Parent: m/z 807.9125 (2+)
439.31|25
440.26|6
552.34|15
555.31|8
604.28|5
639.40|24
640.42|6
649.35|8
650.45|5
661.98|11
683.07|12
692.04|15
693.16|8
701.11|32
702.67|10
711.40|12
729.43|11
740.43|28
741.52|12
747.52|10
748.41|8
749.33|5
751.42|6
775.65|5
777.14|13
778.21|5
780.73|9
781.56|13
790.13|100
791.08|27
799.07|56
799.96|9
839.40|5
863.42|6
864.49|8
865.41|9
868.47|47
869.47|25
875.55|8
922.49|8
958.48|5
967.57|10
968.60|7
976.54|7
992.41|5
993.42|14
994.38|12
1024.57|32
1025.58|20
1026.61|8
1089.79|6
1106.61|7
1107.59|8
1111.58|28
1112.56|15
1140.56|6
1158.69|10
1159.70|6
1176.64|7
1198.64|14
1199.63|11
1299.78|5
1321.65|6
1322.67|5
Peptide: LTTTSSGVQTSIYTR
Probability correct: 90%
Other possibilities: nothing close
Modified residues: none
Share of listed intensity explained: 57%
Neutral mass: 1613.810 Da
Order taken from the database: Y13-R15
Ions assigned:
  439.31 y3
  440.26 y3+i
  552.34 y4
  639.40 y5
  640.42 y5+i
  692.04 y13-H2O(2+)
  701.11 y13(2+)
  729.43 b8-H2O
  740.43 y6
  741.52 y6+i
  747.52 b8
  751.42 y14(2+)
  799.07 precursor-H2O(2+)
  868.47 y7
  869.47 y7+i
  875.55 b9
  958.48 b10-H2O
  967.57 y8
  968.60 y8+i
  976.54 b10
  1024.57 y9
  1025.58 y9+i
  1111.58 y10
  1112.56 y10+i
  1158.69 b12-H2O
  1176.64 b12
  1198.64 y11
  1199.63 y11+i
  1299.78 y12
  1321.65 b13-H2O

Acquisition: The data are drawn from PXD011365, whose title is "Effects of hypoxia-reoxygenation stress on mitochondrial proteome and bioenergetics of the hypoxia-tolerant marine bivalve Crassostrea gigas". The biological material was derived from Magallana gigas. Digestion of the proteins employed trypsin. Expect fragment mass errors of up to 0.5 m/z.